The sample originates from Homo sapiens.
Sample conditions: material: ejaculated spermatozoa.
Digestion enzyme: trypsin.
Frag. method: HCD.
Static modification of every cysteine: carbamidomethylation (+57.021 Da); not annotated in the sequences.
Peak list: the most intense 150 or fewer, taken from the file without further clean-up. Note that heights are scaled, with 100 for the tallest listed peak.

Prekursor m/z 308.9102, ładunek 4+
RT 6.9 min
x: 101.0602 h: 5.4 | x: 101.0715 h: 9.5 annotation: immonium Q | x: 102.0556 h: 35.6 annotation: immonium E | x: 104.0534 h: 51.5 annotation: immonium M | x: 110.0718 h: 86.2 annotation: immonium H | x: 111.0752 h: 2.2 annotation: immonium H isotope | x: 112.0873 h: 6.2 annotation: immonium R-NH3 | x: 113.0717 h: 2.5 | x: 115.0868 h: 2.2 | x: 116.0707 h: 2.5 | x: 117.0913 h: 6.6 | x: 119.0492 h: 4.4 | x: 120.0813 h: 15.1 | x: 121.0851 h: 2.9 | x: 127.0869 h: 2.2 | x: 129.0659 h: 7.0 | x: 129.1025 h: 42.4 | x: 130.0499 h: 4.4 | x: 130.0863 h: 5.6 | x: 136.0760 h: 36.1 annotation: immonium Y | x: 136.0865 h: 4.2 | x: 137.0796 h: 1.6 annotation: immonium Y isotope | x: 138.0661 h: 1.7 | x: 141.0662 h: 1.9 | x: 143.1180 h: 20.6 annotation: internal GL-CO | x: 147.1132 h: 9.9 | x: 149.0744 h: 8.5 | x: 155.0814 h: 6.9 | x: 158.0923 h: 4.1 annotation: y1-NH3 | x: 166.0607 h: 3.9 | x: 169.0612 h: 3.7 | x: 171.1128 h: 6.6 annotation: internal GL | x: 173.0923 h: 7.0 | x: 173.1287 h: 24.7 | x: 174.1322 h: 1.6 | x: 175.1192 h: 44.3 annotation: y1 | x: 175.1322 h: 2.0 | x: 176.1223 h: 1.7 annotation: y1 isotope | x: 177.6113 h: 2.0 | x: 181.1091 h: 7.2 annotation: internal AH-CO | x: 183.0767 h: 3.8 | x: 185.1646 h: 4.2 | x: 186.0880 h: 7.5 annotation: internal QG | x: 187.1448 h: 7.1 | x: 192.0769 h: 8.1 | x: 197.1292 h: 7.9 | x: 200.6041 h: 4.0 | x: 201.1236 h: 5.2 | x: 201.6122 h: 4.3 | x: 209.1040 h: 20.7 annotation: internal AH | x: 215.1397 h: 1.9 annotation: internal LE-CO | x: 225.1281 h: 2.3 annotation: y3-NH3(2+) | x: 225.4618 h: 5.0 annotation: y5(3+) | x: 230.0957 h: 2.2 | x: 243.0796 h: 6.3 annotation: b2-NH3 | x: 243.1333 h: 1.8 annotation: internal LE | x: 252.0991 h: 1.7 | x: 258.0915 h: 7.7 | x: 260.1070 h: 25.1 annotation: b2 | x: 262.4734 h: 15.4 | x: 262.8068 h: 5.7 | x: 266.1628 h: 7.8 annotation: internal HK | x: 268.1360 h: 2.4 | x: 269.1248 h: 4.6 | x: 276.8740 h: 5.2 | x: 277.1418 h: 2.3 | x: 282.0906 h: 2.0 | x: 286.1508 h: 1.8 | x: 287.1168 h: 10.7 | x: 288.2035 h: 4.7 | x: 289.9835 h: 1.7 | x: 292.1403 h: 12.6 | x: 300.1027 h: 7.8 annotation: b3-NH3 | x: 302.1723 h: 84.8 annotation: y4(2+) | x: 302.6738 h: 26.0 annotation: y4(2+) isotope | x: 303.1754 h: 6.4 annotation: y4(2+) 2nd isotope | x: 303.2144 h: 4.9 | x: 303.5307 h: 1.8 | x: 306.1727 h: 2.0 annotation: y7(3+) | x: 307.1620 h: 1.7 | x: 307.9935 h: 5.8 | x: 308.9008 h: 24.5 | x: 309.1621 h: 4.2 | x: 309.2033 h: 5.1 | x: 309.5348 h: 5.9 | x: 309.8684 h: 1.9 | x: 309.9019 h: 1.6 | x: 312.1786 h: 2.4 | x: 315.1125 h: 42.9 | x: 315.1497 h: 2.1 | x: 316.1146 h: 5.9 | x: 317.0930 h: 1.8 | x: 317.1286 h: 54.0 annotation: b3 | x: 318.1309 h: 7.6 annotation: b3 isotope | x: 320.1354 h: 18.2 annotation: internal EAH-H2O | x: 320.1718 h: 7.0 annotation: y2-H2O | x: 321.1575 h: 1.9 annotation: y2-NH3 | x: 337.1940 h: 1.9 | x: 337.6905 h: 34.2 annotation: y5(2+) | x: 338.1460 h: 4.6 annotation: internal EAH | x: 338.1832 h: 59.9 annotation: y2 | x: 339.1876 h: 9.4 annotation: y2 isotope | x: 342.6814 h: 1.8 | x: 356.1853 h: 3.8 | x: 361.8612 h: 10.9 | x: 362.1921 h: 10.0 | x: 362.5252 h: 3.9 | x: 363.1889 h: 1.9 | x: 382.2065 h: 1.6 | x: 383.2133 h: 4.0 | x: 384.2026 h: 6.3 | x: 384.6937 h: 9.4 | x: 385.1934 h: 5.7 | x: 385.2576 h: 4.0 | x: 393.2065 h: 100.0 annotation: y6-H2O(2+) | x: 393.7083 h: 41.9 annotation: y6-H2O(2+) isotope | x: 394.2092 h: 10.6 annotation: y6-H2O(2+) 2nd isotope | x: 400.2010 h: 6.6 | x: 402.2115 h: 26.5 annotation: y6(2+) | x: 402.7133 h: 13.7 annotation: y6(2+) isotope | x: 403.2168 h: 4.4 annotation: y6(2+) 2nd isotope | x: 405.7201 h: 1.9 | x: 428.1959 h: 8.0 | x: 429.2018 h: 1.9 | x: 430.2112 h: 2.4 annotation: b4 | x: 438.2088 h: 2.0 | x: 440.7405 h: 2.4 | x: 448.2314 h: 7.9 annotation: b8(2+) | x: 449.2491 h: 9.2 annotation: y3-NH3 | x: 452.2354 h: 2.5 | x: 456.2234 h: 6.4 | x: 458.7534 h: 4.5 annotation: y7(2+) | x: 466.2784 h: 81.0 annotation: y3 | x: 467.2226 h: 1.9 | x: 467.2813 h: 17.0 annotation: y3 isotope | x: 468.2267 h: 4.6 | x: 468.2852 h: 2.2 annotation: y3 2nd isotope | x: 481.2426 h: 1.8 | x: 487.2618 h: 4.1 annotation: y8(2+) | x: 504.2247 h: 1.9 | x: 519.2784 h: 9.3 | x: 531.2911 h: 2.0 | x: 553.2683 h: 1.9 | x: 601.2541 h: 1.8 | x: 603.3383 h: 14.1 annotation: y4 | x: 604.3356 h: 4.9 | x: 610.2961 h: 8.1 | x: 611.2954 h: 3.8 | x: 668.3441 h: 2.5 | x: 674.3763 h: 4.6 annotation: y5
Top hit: MQGLEAHKYR, probability 99%
Mods: none
Molecular formula: C53H85N17O15S
Precursor mass error: -1.2 ppm
From protein: Tricarboxylate transport protein, mitochondrial (SLC25A1, P53007)
Residues: 248-257
Neutral mass: 1231.612 Da